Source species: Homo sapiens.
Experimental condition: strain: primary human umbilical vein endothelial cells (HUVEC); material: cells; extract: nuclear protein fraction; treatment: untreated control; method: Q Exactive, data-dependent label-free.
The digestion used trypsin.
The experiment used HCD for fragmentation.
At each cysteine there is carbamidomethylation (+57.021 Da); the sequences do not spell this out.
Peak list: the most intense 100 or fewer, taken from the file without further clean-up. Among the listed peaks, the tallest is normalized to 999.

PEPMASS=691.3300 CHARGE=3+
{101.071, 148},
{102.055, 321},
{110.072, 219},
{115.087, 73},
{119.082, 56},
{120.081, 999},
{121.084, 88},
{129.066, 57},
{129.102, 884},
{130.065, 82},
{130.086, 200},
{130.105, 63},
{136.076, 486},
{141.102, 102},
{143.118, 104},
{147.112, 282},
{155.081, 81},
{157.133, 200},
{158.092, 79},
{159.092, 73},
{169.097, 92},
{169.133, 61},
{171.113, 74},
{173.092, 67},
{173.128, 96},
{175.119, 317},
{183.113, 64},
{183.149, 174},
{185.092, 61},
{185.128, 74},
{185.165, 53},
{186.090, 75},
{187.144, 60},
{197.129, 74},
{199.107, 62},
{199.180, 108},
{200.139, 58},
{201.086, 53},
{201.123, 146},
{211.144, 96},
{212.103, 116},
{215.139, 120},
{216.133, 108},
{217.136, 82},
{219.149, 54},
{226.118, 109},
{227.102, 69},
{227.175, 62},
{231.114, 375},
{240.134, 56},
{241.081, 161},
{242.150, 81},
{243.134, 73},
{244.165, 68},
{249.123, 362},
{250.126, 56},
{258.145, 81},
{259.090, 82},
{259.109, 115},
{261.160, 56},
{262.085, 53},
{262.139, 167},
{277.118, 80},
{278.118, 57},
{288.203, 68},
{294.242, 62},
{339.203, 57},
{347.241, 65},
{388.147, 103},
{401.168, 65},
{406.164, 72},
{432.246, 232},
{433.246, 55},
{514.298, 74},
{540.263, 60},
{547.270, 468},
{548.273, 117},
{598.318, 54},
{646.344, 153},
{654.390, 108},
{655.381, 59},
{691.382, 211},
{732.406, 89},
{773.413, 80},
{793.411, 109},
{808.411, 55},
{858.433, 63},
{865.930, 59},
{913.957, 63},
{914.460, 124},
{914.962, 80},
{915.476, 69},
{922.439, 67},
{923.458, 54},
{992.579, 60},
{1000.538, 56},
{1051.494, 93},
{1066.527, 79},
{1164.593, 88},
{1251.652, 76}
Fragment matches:
y1: 147.112
y2: 262.139
y4: 432.246
y5: 547.270
y6: 646.344
y7: 793.411
y8: 922.439
y9: 1051.494
y10: 1164.593
b2: 277.118
b3: 406.164
y1-18: 129.102
y1-17: 130.086
b2-18: 259.109
b3-18: 388.147
a1: 102.055
a2: 249.123
N(deam)GLD internal: 401.168
Imm-F: 120.081
Imm-F isotope: 121.084
y1-18 isotope: 130.105
a2 isotope: 250.126
y4 isotope: 433.246
y5 isotope: 548.273
Match: EFEEASSKLEEFVN(deam)GLDK (secure)
Modifications: deamidation on N14
Chemical formula: C91H138N20O35
Calculated monoisotopic mass: 2070.9633 Da
Precursor mass error: +2.3 ppm
Explained intensity: 42%
Bond coverage: 11 of 17
Protein: Regulation of nuclear pre-mRNA domain-containing protein 2 (RPRD2, Q5VT52)
Protein positions: 242-259